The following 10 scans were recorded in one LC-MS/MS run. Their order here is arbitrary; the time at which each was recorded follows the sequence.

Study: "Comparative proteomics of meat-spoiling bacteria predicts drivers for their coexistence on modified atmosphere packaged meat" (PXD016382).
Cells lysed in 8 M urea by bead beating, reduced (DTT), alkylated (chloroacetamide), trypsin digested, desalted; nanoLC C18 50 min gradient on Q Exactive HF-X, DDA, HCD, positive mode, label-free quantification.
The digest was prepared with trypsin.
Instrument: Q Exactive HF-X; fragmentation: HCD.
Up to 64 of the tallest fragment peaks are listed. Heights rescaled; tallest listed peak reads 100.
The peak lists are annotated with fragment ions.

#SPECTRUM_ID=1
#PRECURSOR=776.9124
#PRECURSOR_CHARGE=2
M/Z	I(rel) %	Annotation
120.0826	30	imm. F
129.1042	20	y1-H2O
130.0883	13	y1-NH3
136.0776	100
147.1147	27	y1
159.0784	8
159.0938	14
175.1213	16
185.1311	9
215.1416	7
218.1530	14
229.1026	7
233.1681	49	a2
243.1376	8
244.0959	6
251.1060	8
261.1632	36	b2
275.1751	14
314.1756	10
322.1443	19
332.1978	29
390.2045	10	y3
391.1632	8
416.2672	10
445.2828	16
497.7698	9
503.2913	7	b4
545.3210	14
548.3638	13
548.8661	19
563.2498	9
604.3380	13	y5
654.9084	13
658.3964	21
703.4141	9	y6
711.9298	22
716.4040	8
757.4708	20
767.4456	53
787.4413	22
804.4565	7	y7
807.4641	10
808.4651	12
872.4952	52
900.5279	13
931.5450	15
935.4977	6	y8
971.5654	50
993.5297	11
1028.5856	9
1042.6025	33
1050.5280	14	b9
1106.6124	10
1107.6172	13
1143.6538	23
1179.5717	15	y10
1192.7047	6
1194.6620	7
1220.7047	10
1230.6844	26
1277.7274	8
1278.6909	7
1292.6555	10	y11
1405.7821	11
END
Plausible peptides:
1. FLLEDMTVTINEK - 0.99
RT (min): 57.9

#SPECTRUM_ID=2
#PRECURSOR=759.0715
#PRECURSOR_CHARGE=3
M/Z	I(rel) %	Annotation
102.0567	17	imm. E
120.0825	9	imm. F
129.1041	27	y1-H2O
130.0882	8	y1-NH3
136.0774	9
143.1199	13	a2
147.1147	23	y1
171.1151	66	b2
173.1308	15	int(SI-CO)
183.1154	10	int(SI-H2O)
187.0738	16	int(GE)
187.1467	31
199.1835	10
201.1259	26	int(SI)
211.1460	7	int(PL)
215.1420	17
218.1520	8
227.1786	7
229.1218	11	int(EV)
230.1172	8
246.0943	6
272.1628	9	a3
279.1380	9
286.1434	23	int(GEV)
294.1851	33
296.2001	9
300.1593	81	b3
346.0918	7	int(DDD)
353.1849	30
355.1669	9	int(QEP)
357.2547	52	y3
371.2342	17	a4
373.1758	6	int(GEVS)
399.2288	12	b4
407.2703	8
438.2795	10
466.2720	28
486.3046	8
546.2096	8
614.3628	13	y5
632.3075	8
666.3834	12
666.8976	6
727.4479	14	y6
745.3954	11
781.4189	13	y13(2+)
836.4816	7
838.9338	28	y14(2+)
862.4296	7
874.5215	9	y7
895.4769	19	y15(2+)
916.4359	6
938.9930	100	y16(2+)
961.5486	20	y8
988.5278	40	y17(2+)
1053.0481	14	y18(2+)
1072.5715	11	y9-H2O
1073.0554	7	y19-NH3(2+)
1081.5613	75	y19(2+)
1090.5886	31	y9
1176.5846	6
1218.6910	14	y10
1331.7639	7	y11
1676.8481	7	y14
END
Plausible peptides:
1. IGEVSIDDDLKESFIQEPLK - 0.99
RT (min): 55.0

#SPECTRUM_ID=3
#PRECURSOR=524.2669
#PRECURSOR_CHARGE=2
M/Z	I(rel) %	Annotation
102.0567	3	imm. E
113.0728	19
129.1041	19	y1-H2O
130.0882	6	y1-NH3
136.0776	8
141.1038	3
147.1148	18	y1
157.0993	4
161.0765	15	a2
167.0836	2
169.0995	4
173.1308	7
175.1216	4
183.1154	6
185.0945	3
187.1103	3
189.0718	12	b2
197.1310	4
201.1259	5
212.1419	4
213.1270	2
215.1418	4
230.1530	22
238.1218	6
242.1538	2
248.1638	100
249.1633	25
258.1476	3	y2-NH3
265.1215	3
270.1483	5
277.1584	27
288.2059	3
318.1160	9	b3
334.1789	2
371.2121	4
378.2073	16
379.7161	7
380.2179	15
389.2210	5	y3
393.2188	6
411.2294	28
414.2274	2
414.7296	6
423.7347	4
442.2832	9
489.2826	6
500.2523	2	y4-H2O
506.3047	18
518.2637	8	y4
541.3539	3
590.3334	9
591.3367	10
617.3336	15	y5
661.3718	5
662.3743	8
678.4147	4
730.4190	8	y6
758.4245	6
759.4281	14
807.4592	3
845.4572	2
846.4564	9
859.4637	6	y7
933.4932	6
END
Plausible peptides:
1. GMEIVENQK - 0.99
Probable second peptide in the scan: LSSPATLNSR, 2+, precursor 523.29. Ions: 175.1216: y1; 201.1259: b2; 489.2826: y4; 590.3334: y5; 661.3718: y6; 758.4245: y7; 845.4572: y8
RT (min): 33.1

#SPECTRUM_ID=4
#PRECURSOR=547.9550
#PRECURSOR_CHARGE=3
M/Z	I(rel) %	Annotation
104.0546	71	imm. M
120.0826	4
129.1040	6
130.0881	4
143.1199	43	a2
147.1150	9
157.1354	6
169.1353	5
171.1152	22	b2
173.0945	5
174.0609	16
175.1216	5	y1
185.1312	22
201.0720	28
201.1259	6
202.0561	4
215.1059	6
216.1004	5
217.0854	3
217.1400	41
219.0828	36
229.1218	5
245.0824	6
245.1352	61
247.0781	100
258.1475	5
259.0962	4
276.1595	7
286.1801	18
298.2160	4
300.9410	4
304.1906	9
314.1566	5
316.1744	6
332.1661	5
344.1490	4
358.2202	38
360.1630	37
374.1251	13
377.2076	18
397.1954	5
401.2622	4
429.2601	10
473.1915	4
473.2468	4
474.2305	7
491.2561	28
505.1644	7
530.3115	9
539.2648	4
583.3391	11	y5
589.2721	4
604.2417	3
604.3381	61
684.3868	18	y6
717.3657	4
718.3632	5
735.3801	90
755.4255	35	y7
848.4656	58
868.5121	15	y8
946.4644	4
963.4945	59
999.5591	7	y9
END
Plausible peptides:
1. AVVDEEMIATGTHIR - 0.99
RT (min): 44.4

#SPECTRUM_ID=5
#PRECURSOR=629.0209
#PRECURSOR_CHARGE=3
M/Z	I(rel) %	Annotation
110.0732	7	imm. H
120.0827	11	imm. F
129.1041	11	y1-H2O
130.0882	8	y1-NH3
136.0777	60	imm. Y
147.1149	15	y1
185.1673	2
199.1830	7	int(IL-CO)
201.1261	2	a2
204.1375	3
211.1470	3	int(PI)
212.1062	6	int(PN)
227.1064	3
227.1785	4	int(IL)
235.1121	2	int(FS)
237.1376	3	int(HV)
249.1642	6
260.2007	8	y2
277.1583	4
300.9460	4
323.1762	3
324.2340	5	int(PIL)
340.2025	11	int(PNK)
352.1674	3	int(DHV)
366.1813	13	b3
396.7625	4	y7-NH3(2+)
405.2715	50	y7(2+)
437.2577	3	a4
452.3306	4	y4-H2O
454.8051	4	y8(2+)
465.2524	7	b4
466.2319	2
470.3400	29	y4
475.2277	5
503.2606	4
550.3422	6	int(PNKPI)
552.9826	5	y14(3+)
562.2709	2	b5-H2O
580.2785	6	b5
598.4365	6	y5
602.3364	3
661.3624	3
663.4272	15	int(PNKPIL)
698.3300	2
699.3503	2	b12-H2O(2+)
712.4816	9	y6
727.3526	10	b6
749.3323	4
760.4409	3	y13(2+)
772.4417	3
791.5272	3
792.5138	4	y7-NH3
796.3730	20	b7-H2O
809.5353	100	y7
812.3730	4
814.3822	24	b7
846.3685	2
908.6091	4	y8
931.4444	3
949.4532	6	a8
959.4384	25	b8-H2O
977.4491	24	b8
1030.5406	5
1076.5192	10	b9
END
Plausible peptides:
1. LDHVDFSYVPNKPILK - 0.99
RT (min): 46.9

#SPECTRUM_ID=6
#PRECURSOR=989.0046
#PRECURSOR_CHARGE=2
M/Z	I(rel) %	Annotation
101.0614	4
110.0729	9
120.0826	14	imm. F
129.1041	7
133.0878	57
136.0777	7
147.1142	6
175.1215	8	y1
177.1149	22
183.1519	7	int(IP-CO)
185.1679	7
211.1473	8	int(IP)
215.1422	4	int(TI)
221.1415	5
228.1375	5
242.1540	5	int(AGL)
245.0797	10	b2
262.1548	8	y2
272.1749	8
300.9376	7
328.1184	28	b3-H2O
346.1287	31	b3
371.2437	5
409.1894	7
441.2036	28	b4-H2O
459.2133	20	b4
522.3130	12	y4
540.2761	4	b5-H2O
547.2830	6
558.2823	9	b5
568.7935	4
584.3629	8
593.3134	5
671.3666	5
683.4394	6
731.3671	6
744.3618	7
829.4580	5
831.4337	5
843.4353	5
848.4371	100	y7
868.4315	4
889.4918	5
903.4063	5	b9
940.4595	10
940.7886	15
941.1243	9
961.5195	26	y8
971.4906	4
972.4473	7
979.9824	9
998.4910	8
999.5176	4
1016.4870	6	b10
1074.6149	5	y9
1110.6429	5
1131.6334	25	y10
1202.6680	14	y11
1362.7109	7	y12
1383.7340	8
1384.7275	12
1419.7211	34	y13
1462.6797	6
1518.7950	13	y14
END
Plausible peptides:
1. DETIVGC(+57.02)AGLIPNDFISR - 0.99
RT (min): 59.0

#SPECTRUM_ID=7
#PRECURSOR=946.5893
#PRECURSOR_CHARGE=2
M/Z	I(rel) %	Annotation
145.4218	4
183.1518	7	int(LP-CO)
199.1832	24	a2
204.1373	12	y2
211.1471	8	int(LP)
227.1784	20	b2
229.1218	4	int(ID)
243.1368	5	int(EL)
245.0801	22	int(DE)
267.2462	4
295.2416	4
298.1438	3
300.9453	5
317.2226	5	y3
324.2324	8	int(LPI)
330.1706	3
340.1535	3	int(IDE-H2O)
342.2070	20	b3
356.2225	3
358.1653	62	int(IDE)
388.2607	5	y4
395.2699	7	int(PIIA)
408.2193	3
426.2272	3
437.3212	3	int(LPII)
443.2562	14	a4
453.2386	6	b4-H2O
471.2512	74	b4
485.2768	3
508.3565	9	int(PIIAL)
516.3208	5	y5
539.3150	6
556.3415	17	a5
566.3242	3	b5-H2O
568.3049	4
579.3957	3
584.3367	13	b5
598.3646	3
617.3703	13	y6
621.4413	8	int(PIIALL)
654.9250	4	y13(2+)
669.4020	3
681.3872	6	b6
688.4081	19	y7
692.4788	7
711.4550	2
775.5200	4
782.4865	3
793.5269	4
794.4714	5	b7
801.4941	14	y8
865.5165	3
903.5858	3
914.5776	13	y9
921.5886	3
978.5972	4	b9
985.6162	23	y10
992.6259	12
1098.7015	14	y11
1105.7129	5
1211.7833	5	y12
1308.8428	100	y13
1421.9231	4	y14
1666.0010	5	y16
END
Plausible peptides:
1. LIDELPIIALLATQAIGK - 0.99
RT (min): 69.3

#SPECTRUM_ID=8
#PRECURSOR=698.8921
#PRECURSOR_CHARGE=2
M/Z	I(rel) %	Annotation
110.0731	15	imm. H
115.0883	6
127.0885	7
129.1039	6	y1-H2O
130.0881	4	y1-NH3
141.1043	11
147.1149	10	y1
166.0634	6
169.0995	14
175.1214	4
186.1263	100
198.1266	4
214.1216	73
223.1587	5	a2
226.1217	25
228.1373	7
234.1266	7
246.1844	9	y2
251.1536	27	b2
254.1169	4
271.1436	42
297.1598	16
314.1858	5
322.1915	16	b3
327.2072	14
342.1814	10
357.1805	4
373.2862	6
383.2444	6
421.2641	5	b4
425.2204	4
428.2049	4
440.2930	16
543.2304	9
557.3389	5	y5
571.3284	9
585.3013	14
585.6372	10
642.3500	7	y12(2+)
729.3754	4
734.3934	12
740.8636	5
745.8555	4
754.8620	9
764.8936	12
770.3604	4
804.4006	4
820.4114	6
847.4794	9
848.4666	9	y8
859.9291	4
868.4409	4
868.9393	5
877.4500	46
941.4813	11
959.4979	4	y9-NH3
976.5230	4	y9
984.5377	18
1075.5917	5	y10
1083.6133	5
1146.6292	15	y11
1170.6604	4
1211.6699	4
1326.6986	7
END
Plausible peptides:
1. LHAVQGFSPDVVK - 0.99
Probable second peptide in the scan: NVGAPQAMDQVHLYSTHVK, 3+, precursor 699.03. Ions: 214.1216: b2; 271.1436: b3; 342.1814: b4; 383.2444: y3; 571.3284: y5; 734.3934: y6; 847.4794: y7; 984.5377: y8; 1083.6133: y9; 1211.6699: y10; 1326.6986: y11
RT (min): 41.5

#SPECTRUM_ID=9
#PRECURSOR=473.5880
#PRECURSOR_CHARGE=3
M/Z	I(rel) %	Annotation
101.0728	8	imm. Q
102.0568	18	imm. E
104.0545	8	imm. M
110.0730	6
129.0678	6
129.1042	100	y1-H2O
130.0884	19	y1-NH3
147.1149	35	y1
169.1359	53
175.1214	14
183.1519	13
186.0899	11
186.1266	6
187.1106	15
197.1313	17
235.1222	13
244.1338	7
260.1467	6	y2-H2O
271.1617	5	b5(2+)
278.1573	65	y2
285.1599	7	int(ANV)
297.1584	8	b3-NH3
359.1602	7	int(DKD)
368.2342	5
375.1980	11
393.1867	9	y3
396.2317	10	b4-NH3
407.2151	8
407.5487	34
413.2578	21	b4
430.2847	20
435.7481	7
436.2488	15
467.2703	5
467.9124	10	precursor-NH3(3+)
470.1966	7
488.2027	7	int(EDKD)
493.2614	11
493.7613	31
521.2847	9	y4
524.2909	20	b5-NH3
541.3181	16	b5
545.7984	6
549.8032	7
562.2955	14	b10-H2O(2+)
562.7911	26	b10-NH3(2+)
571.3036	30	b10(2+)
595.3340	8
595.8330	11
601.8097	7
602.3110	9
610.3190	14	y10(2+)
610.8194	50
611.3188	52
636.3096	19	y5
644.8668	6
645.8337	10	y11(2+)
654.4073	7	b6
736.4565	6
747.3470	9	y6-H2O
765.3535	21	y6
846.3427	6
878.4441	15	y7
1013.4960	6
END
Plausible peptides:
1. KANVQIEDKDMK - 0.99
RT (min): 25.7

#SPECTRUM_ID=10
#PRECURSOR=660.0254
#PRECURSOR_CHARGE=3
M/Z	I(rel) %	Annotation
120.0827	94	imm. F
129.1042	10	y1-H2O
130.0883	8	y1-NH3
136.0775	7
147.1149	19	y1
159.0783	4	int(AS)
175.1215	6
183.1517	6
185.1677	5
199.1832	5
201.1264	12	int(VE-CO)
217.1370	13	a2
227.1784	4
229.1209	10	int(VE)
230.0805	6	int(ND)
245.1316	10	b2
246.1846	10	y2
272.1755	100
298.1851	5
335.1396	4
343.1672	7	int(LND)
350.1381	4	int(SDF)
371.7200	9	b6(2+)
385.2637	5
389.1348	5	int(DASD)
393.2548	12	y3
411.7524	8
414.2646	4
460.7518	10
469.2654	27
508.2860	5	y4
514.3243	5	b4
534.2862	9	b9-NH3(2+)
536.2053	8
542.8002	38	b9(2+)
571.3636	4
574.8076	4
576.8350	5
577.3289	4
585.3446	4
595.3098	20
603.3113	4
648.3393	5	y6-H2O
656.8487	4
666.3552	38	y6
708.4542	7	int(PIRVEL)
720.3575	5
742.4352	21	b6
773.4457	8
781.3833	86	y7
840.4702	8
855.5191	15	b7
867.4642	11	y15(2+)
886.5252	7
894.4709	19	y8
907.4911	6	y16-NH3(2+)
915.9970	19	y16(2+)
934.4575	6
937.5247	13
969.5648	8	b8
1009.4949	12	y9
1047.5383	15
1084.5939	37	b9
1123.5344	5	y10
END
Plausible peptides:
1. FPIRVELNDLDASDFVK - 0.99
RT (min): 57.2